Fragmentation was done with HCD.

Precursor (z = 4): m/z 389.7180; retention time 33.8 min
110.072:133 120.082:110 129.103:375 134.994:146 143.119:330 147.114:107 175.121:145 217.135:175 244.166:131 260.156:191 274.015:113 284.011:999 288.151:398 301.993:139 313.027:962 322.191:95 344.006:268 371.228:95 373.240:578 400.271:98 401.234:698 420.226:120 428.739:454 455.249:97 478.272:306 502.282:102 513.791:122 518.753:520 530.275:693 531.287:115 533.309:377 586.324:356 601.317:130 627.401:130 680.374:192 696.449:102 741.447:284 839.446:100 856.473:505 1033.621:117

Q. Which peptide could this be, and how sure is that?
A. RMIEAVDNNLRPK (confidence 99%)

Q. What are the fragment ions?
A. {"y1-H2O": 129.10, "y1": 147.11, "y2": 244.17, "a2": 260.16, "b2": 288.15, "y6^2": 371.23, "a3": 373.24, "y3": 400.27, "b3": 401.23, "y7-NH3^2": 420.23, "y7^2": 428.74, "y8^2": 478.27, "a4": 502.28, "y9^2": 513.79, "b4": 530.28, "b5": 601.32, "y5": 627.40, "y6": 741.45, "y7-NH3": 839.45, "y7": 856.47}

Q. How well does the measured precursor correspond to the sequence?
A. Theoretical m/z 389.7148; mass error +8.2 ppm.

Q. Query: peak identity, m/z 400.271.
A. You are looking at y3 at m/z 400.271, which corresponds to the last 3 residues (RPK), charge 1+.